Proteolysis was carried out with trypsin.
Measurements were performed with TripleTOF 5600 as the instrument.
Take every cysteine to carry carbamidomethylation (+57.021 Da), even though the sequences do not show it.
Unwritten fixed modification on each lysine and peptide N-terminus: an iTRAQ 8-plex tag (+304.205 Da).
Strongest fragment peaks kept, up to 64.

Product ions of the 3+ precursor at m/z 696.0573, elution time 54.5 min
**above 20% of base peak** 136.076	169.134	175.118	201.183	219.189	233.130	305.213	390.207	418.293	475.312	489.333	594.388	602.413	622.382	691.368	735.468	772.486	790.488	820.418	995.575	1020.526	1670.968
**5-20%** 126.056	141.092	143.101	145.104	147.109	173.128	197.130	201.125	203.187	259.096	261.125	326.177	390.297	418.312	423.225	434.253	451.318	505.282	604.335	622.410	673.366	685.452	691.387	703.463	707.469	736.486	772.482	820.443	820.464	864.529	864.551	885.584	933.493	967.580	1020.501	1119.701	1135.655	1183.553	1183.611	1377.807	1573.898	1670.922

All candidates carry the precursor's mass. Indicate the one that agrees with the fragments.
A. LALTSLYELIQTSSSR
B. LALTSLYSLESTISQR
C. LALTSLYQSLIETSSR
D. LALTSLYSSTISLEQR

Best fit: B

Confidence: firm, 99%
Peak identities: y1 175.118, y3 390.207, y5 604.335, y6 691.368, y7 820.418, y8 933.493, y9 1020.526, b1 418.293, b2 489.333, b3 602.413, b4 703.463, b5 790.488, y6-H2O 673.366, b4-H2O 685.452, b5-H2O 772.486, b8-H2O 1135.655, b10-H2O 1377.807, a1 390.297, imm(Y) 136.076, intact tag 305.213
Probably mixed in: LGFLPYLPPVEEAAISGLKR, 4+, precursor 695.41. Ions: b2 475.312, b3 622.382, b4 735.468, y5 864.551, b6 995.575, y8 1119.701, y13 1670.968